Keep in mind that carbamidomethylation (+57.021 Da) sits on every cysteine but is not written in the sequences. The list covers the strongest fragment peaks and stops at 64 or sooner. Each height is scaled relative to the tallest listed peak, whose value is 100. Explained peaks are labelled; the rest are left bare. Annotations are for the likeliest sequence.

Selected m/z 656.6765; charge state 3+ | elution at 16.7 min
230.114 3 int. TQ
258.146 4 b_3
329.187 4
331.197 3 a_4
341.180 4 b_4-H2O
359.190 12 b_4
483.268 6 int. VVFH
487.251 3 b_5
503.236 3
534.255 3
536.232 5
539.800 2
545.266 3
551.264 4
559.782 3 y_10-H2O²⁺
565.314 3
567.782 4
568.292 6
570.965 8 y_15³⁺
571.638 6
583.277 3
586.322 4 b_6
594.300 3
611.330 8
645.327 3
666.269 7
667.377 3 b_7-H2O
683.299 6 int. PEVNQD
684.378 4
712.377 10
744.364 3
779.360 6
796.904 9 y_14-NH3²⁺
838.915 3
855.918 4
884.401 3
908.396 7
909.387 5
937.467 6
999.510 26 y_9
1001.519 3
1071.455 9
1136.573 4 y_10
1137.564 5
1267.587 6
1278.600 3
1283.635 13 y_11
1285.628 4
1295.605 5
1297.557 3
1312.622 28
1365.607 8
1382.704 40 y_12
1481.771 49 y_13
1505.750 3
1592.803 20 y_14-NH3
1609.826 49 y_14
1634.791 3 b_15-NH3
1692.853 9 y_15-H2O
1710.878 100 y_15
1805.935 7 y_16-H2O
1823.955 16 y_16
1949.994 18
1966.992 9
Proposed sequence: SGITQVVFHPEVNQDVAK, probability 90%
Modified residues: none
Molecular formula: C87H138N24O28
Calculated monoisotopic mass: 1967.0112 Da
Explained intensity: 65%
Bond coverage: 8 of 17
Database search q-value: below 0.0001
Protein: Aspartate--tRNA(Asp/Asn) ligase (aspS, B2UKU7)
Residues: 45-62
Neutral mass: 1967.008 Da
Order not shown by the fragments: S1-G2, P10-K18
Apparently also in the isolation window: AAVYELECAMR, charge 2, m/z 656.80; its peaks: 534.255 (b_5); 666.269 (y_5); 908.396 (y_7); 1071.455 (y_8)

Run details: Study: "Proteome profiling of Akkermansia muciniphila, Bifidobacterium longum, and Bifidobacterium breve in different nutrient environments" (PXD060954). Species: Akkermansia muciniphila ATCC BAA-835. Experimental condition: strain: ATCC BAA-835; treatment: monoculture; medium: BHI base medium; material: cell pellet; time: 24 h. Cleavage enzyme: trypsin. Data were collected on timsTOF Pro.